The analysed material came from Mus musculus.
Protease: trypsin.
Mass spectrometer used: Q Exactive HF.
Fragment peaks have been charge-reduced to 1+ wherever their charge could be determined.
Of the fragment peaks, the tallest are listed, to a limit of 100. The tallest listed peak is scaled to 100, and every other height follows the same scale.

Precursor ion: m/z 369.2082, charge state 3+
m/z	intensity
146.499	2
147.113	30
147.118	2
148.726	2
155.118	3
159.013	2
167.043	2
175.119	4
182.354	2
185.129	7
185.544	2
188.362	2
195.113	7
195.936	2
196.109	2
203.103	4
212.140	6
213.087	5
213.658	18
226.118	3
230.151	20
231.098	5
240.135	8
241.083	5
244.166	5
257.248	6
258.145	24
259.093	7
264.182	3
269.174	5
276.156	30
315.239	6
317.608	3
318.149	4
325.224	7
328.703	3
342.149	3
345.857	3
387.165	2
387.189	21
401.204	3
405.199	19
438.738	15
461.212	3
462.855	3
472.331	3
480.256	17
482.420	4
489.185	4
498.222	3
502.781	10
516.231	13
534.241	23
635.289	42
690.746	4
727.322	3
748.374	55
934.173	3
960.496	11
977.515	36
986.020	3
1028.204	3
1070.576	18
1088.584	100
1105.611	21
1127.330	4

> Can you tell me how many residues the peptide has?
Residues: 9.

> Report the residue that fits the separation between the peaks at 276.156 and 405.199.
The two peaks differ by 129.043; this matches glutamate (E), residue mass 129.043.

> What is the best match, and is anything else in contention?
KTKLTEEEK
Assignment confidence: 99%
Runners-up: -

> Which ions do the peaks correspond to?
{"y1+": 147.11, "y3++": 203.10, "b2-H2O+": 212.14, "int. TE-H2O": 213.09, "b2+": 230.15, "int. TE": 231.10, "int. EE-H2O": 241.08, "y2-H2O+": 258.15, "int. EE": 259.09, "y2+": 276.16, "y5++": 318.15, "y3-H2O+": 387.19, "y3+": 405.20, "y7++": 438.74, "b8++": 480.26, "int. TEEE": 489.19, "y4-H2O+": 516.23, "y4+": 534.24, "y5+": 635.29, "y6+": 748.37, "y8-NH3+": 960.50, "y8+": 977.52, "prec+": 1105.61}

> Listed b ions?
b2 and b8.

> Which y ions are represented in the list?
y1, y2, y3, y4, y5, y6, y7 and y8.

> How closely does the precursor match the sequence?
Referenced to the computed m/z of 369.2082, the error is +0.1 ppm.